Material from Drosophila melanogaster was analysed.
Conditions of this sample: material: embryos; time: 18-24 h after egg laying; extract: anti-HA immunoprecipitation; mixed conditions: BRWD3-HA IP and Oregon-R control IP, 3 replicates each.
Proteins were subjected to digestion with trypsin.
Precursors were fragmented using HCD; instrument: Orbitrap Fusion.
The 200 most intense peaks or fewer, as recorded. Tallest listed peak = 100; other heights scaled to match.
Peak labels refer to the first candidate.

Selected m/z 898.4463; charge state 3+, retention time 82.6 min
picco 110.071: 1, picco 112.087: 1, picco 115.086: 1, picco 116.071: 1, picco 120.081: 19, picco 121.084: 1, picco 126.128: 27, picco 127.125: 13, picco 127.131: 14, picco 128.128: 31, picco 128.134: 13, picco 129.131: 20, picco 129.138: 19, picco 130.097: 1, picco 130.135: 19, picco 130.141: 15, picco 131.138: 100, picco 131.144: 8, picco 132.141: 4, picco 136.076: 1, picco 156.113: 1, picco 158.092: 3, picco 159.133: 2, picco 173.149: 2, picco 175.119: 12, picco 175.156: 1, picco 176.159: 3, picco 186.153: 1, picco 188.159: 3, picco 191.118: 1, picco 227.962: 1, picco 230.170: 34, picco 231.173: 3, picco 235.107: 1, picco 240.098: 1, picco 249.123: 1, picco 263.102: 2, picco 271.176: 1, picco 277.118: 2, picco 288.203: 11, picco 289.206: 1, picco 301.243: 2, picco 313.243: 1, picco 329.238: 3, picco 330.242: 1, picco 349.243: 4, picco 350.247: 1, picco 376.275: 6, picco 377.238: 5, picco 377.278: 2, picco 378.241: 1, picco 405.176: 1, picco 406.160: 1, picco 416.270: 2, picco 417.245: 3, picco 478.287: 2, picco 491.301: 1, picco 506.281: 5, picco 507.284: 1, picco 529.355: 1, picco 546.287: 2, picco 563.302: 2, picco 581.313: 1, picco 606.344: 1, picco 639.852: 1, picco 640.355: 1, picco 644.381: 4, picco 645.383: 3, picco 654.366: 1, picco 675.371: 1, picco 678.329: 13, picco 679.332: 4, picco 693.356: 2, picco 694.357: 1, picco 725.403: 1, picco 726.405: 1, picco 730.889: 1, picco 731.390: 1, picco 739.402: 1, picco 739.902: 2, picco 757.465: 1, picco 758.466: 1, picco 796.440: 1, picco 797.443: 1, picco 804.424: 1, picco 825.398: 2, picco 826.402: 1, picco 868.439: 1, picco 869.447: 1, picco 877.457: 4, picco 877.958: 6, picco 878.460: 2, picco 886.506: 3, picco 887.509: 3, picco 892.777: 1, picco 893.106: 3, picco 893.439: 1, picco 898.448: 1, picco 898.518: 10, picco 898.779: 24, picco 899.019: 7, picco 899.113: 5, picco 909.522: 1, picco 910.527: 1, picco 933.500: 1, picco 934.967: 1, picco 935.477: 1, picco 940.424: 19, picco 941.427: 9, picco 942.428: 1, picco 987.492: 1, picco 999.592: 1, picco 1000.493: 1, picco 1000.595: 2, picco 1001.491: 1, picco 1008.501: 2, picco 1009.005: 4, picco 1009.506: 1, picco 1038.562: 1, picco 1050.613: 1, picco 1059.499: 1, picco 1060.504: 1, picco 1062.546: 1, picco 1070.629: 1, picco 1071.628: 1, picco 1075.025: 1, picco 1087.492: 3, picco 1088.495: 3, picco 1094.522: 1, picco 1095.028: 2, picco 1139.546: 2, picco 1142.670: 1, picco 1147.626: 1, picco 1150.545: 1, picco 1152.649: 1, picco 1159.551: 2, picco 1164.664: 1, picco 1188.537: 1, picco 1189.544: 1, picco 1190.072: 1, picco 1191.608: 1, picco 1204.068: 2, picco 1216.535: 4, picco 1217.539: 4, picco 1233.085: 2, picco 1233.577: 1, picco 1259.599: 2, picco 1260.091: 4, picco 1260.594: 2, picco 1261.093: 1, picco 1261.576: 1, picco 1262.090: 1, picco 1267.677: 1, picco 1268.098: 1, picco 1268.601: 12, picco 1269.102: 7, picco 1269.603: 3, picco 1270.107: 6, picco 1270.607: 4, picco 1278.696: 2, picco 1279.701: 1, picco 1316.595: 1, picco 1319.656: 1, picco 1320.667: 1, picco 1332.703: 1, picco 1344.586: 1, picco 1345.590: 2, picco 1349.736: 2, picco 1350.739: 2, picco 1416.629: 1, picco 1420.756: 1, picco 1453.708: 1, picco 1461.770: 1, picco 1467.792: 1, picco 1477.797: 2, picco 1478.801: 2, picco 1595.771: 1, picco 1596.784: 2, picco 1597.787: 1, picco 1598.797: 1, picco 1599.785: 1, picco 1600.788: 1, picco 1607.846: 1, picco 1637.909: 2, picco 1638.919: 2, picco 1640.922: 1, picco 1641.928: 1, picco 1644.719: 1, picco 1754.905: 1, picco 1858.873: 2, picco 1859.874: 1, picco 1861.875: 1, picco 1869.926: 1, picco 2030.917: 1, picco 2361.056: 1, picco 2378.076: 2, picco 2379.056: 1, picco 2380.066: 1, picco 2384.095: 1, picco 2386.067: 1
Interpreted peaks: 175.119 = y1 +R; 288.203 = y2 +L; 417.245 = y3 +E; 546.287 = y4 +E; 693.356 = y5 +F; 1050.613 = y6 +K[+229.1629]; 1164.664 = y7 +N; 1278.696 = y8 +N; 639.852 = y8++; 1349.736 = y9 +A; 675.371 = y9++; 1477.797 = y10 +Q; 739.402 = y10++; 877.457 = y12++ +FE; 934.967 = y13++ +D; 1008.501 = y14++ +F; 1094.522 = y16++ +GD; 377.238 = b1 +[+229.1629]-F; 506.281 = b2 +E; 563.302 = b3 +G; 678.329 = b4 +D; 825.398 = b5 +F; 940.424 = b6 +D; 1087.492 = b7 +F; 1216.535 = b8 +E; 1344.586 = b9 +Q; 158.092 = y1-NH3; 271.176 = y2-NH3; 1147.626 = y7-NH3; 1332.703 = y9-NH3; 730.889 = y10-NH3++; 1150.545 = y17-NH3++; 349.243 = a1; 478.287 = a2; 1059.499 = a7; 1188.537 = a8; 1316.595 = a9; 892.777 = precursor-NH3+++; 898.448 = precursor+++; 235.107 = internal-DF-CO; 249.123 = internal-FE-CO; 263.102 = internal-DF; 277.118 = internal-FE; 405.176 = internal-FEQ; 406.160 = internal-FEE; 112.087 = immonium R-NH3; 120.081 = immonium F; 230.170 = whole tag; 126.128 = reporter; 127.125 = reporter; 127.131 = reporter; 128.128 = reporter; 128.134 = reporter; 129.131 = reporter; 129.138 = reporter; 130.135 = reporter; 130.141 = reporter; 131.138 = reporter; 131.144 = reporter; 121.084 = immonium F isotope; 132.141 = reporter isotope; 231.173 = whole tag isotope; 289.206 = y2 isotope; 350.247 = a1 isotope; 378.241 = b1 isotope; 507.284 = b2 isotope; 640.355 = y8++ isotope; 679.332 = b4 isotope; 694.357 = y5 isotope; 731.390 = y10-NH3++ isotope; 739.902 = y10++ isotope; 826.402 = b5 isotope; 877.958 = y12++ isotope; 878.460 = y12++ 2nd isotope; 893.106 = precursor-NH3+++ isotope; 893.439 = precursor-NH3+++ 2nd isotope; 935.477 = y13++ isotope; 941.427 = b6 isotope; 942.428 = b6 2nd isotope; 1060.504 = a7 isotope; 1088.495 = b7 isotope; 1189.544 = a8 isotope; 1217.539 = b8 isotope; 1279.701 = y8 isotope; 1345.590 = b9 isotope; 1350.739 = y9 isotope; 1478.801 = y10 isotope
Putative peptide: [+229.1629]-FEGDFDFEQANNK[+229.1629]FEELR (confidence 99%)
Mass error: -0.2 ppm | Share of listed intensity explained: 71% | Species: Drosophila melanogaster | Measured neutral mass: 2692.317 Da